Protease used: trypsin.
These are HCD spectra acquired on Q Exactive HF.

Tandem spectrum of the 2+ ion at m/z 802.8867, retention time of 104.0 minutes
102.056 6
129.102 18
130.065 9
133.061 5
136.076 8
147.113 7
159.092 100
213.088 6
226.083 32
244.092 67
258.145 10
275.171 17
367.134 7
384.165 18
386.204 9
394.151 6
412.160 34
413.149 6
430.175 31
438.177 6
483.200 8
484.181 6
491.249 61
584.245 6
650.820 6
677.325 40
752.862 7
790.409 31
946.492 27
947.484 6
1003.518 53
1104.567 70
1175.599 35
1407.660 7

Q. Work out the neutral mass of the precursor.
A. Multiplying (m/z − 1.00728) by 2 gives a neutral mass of 1603.759 Da.

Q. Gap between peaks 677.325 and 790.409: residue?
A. The separation is 113.084, consistent with leucine or isoleucine (L/I) at residue mass 113.084.

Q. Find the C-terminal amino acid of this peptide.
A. K, lysine.

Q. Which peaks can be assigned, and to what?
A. y1 at 147.113, y2 at 275.171, y4 at 491.249, y5 at 677.325, y6 at 790.409, y8 at 946.492, y9 at 1003.518, y10 at 1104.567, y11 at 1175.599, b2 at 244.092, b3 at 430.175, y1-H2O at 129.102, y2-NH3 at 258.145, y3-H2O at 386.204, b2-H2O at 226.083, b3-H2O at 412.160, b3-NH3 at 413.149, b4-H2O at 483.200, b4-NH3 at 484.181, b5-H2O at 584.245, a1 at 102.056, W immonium at 159.092

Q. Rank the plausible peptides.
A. ENWATGGVLWSEQK 99%

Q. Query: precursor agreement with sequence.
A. The deviation from the calculated m/z of 802.8888 is -2.6 ppm.

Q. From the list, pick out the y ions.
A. y1, y2, y4, y5, y6, y8, y9, y10 and y11.

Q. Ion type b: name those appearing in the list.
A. b2 and b3.

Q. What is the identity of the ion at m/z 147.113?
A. The annotation at m/z 147.113 is y1, which stands for the last residue (K), charge 1+.